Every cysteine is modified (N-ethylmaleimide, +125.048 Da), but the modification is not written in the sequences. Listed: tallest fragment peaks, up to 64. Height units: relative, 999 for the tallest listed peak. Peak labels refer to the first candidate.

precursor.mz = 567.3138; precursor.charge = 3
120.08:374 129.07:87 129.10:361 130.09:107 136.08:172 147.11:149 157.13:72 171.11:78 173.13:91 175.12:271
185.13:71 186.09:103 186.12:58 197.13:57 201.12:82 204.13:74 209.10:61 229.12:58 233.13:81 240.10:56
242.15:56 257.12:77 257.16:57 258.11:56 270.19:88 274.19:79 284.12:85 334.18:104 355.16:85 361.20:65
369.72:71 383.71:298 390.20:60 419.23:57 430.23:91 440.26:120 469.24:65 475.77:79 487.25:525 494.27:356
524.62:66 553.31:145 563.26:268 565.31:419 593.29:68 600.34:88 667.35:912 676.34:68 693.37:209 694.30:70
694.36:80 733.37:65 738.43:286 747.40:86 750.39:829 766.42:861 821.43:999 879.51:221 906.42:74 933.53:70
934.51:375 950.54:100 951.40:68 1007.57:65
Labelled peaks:
internal AG 129.07
Imm-Y 136.08
internal LA-CO 157.13
y(1) 175.12
internal LA 185.13
internal GQ 186.09
internal LAG 242.15
internal AGQ 257.12
y(2)-NH3 257.16
b(2) 270.19
y(2) 274.19
internal PGE 284.12
b(6)^2 334.18
b(7)^2 383.71
b(8)^2 440.26
b(9)^2 475.77
y(4) 494.27
b(5) 553.31
y(5) 565.31
b(6) 667.35
y(6)-NH3 676.34
y(6) 693.37
y(7)-NH3 733.37
a(7) 738.43
y(7) 750.39
b(7) 766.42
y(8) 821.43
b(8) 879.51
y(9) 934.51
b(9) 950.54
b(10) 1007.57
Ranking:
#1 RLPGENVLAGQAGYVR (confidence 99%)
Mods: none
Molecular formula: C74H122N24O22
Precursor error: +1.8 ppm
Share of listed intensity explained: 68%
Bond coverage: 11 of 15
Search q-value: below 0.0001
Observed mass: 1698.920 Da
Order not fixed by the main ion series: R1-L2, P3-E5, G13-Y14

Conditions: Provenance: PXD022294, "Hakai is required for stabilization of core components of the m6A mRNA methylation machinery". The biological source of the sample is Drosophila melanogaster. Conditions of this sample: strain: S2R+; material: cells; genotype: control knockdown (lacZ dsRNA). Digest: trypsin. Run on Q Exactive Plus, fragmented with HCD.